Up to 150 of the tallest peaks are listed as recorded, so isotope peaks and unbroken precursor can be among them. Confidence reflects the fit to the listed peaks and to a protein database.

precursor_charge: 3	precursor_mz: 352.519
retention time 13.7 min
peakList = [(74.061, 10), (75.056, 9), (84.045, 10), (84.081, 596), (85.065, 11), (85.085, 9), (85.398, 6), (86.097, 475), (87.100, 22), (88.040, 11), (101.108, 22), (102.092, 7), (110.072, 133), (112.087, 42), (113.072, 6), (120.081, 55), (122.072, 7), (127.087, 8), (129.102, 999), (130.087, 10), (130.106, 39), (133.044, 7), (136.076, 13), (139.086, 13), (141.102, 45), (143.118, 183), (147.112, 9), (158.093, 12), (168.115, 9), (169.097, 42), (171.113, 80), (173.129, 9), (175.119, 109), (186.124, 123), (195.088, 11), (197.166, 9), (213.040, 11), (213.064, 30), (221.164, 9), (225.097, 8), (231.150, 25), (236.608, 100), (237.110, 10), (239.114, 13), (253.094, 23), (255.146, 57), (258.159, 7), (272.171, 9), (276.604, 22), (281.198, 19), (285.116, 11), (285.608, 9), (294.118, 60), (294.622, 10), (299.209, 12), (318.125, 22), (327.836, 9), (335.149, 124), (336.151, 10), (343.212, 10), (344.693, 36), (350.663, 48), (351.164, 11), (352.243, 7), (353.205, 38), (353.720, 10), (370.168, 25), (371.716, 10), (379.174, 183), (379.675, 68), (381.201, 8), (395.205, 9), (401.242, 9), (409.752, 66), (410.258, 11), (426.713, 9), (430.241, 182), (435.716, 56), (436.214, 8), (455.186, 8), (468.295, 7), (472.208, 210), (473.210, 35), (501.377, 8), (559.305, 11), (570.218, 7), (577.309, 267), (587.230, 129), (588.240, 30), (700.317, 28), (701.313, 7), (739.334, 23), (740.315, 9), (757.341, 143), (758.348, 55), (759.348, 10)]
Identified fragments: 175.119: y1 +R, 335.149: y2 +C[+57.0215], 472.208: y3 +H, 236.608: y3 2+, 587.230: y4 +D, 294.118: y4 2+, 700.317: y5 +L, 350.663: y5 2+, 757.341: y6 +G, 379.174: y6 2+, 435.716: y7 2+ +I, 186.124: b2 +GK, 299.209: b3 +I, 158.093: y1-NH3, 318.125: y2-NH3, 455.186: y3-NH3, 285.116: y4-H2O 2+, 285.608: y4-NH3 2+, 739.334: y6-H2O, 740.315: y6-NH3, 370.168: y6-H2O 2+, 426.713: y7-H2O 2+, 168.115: b2-H2O, 169.097: b2-NH3, 281.198: b3-H2O, 141.102: b3-H2O 2+, 143.118: int. IG-CO, 171.113: int. IG, 225.097: int. DH-CO, 253.094: int. DH, 84.081: immonium K-NH3, 86.097: immonium L/I, 88.040: immonium D, 101.108: immonium K, 110.072: immonium H, 112.087: immonium R-NH3, 133.044: immonium C(cam), 85.085: immonium K-NH3 isotope, 87.100: immonium L/I isotope, 237.110: y3 2+ isotope, 294.622: y4 2+ isotope, 336.151: y2 isotope, 351.164: y5 2+ isotope, 379.675: y6 2+ isotope, 436.214: y7 2+ isotope, 473.210: y3 isotope, 758.348: y6 isotope, 759.348: y6 2nd isotope
Candidate: GKIGLDHC[+57.0215]R
Estimated probability: 99%
Formula: C43H74N16O13S
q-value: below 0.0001
From protein: RNA helicase (DPMN_135998, A0A9D4JDD9)
Position in protein: 448-456
Protein's organism: Dreissena polymorpha
Neutral mass: 1054.535 Da
Stretches of unproven order: G1-K2

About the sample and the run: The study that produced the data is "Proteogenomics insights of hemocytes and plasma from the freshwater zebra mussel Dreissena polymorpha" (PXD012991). organism=Dreissena polymorpha. The digest was prepared with trypsin. Run on Q Exactive.